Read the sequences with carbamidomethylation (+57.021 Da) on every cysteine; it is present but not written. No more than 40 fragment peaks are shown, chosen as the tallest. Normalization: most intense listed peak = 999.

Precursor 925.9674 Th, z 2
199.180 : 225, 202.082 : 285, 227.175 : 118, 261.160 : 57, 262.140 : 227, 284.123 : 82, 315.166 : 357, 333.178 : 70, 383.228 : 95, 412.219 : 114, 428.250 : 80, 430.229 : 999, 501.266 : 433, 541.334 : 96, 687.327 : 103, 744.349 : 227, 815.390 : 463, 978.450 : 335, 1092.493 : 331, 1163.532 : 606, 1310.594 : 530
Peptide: LLSNLFANYAGADAPADK - near certain
Formula: C83H127N21O27 | Calculated monoisotopic mass: 1849.9210 Da | Mass error: -0.4 ppm | Explained intensity: 98% | Backbone bonds with an ion: 13 of 17 | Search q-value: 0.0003 | Measured neutral mass: 1849.920 Da | Order not fixed by the main ion series: S3-N4, A12-D13, D17-K18
Explained peaks:
199.180 : 225 [a2], 202.082 : 285 [int(SN)], 227.175 : 118 [b2], 261.160 : 57 [int(LF)], 262.140 : 227 [y2], 284.123 : 82 [int(DAP)], 315.166 : 357 [y3-H2O], 333.178 : 70 [y3], 383.228 : 95 [?], 412.219 : 114 [y4-H2O], 428.250 : 80 [b4], 430.229 : 999 [y4], 501.266 : 433 [y5], 541.334 : 96 [b5], 687.327 : 103 [y7], 744.349 : 227 [y8], 815.390 : 463 [y9], 978.450 : 335 [y10], 1092.493 : 331 [y11], 1163.532 : 606 [y12], 1310.594 : 530 [y13]

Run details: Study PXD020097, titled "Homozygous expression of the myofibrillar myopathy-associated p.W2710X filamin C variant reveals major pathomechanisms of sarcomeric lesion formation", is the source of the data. The biological source of the sample is Mus musculus. Proteolysis: trypsin. Tandem mass spectra were obtained on Q Exactive.